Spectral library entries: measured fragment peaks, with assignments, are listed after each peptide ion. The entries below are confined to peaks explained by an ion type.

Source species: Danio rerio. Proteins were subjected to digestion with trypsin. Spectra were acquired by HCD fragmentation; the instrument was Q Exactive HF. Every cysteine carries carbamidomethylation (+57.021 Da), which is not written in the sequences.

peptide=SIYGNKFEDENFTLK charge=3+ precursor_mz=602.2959
147.113/10 "y1"
173.129/100 "a2"
201.123/21 "b2"
361.245/6 "y3"
463.229/9 "int(YGNK)"
635.819/7 "y10²⁺"
721.350/10 "y12²⁺"
721.852/10 "y12²⁺ 13C"
751.399/8 "y6"
802.886/35 "y13²⁺"
995.466/10 "y8"
1142.533/21 "y9"
Certainty: very high